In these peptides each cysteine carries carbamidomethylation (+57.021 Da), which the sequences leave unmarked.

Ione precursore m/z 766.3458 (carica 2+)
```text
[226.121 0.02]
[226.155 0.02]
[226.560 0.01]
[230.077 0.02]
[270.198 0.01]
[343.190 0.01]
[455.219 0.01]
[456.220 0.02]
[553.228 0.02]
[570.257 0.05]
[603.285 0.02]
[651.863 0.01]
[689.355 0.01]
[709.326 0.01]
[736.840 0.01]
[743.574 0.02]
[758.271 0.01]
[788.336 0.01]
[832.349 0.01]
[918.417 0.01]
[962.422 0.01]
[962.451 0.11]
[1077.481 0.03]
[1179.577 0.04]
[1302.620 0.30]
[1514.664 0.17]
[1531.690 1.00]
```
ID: NDPKDPNHFYER (0.99)
Elemental formula: C67H94N20O22 | Error: -5.3 ppm | Explained intensity: 80% | Bonds covered: 6 of 11 | Peptide ends: one end was not made by the enzyme | Residues the ladder does not order: P6-H8, F9-R12
Fragment matches: {"962.451": "y(7)", "1077.481": "y(8)", "603.285": "y(9)(2+)", "1302.620": "y(10)", "709.326": "y(11)(2+)", "230.077": "b(2)", "455.219": "b(4)", "570.257": "b(5)", "918.417": "b(8)", "553.228": "b(5)-NH3", "1531.690": "parent", "788.336": "int(PNHFYE)"}

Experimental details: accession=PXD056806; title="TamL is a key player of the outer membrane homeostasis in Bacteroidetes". The sample is from Flavobacterium johnsoniae. The study asks what the TamA-like lipoprotein TamL does in the Bacteroidota Flavobacterium johnsoniae, using an IPTG-controlled TamL depletion strain. Cells were grown with IPTG (TamL expressed) or without it (TamL depleted), and outer membrane fractions and outer membrane vesicles were compared by label-free proteomics, with lipidomics and pull-downs as further analyses. Experimental condition: medium: CYE medium. The peptides come from proteins digested with trypsin. The measurements were made on timsTOF Pro.